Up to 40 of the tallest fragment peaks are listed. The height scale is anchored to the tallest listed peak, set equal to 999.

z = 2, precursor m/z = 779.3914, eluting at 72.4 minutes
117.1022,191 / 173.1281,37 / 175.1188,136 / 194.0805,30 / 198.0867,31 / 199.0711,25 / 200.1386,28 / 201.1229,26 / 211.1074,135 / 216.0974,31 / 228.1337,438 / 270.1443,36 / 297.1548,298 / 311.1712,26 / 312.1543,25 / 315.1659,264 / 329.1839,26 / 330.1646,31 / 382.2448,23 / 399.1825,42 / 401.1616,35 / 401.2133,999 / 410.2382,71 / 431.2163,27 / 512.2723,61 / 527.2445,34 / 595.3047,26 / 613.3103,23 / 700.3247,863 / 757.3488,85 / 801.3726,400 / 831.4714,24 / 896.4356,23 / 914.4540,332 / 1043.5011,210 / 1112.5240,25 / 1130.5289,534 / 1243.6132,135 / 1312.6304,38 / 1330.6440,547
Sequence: VQSLSELTPSDPER
P(correct): 0.99
Monoisotopic mass: 1556.7682 Da | Explained intensity: 90% | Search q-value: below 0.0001 | Protein: K Homology domain-containing protein (CHLRE_16g672750v5, A8J3F8) | Protein positions: 176-189 | Neutral mass: 1556.768 Da
Fragment matches: int SL-CO = 173.1281; y1 = 175.1188; int QS-H2O = 198.0867; a2 = 200.1386; int SL = 201.1229; b2-NH3 = 211.1074; int QS = 216.0974; b2 = 228.1337; b3-H2O = 297.1548; int QSL-H2O = 311.1712; int LSE-H2O = 312.1543; b3 = 315.1659; int QSL = 329.1839; int LSE = 330.1646; y3 = 401.2133; b4-H2O = 410.2382; y11-H2O²⁺ = 613.3103; y6 = 700.3247; y7 = 801.3726; y8 = 914.4540; y9 = 1043.5011; y10-H2O = 1112.5240; y10 = 1130.5289; y11 = 1243.6132; y12-H2O = 1312.6304; y12 = 1330.6440

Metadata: Derived from Chlamydomonas reinhardtii. Sample details: material: soluble secretome of mating gametes; extract: SDS-PAGE gel slice, tryptic digest. Proteolysis was carried out with trypsin. Instrument | Orbitrap Fusion.